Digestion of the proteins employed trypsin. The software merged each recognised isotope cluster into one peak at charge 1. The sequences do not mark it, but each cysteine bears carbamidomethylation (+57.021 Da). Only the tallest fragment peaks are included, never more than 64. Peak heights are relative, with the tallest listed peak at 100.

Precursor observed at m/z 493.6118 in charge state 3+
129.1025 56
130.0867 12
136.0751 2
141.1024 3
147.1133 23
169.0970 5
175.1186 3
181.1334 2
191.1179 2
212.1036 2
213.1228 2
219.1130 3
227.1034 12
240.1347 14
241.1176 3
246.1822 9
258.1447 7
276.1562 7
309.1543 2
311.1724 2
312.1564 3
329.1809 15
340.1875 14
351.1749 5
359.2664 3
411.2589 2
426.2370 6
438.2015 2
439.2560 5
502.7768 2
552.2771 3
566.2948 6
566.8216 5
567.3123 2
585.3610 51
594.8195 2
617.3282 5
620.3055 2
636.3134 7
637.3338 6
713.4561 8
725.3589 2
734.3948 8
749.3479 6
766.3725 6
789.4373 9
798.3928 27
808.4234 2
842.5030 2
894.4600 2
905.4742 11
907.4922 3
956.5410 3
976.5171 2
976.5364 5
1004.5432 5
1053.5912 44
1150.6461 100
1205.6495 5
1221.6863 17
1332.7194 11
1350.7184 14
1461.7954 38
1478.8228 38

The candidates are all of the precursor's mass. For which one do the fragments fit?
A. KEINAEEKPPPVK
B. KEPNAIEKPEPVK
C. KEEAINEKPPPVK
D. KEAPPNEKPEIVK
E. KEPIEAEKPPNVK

KEAPPNEKPEIVK, candidate D.

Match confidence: confident
Annotated peaks: 129.1025 (y1-H2O), 130.0867 (y1-NH3), 141.1024 (int AP-CO), 147.1133 (y1), 169.0970 (int AP), 212.1036 (int PN), 227.1034 (int PE), 240.1347 (b2-H2O), 241.1176 (b2-NH3), 246.1822 (y2), 258.1447 (b2), 309.1543 (int PPN), 311.1724 (b3-H2O), 312.1564 (b3-NH3), 329.1809 (b3), 340.1875 (int PEI), 359.2664 (y3), 426.2370 (b4), 438.2015 (int PPNE), 439.2560 (int PEIV), 552.2771 (b10-NH3^2+), 566.2948 (int PPNEK), 566.8216 (y10-H2O^2+), 567.3123 (y10-NH3^2+), 585.3610 (y5), 617.3282 (b11^2+), 620.3055 (b6-NH3), 637.3338 (b6), 713.4561 (y6), 749.3479 (b7-NH3), 766.3725 (b7), 842.5030 (y7), 894.4600 (b8), 956.5410 (y8), 1053.5912 (y9), 1150.6461 (y10), 1221.6863 (y11), 1332.7194 (b12), 1350.7184 (y12), 1478.8228 (precursor)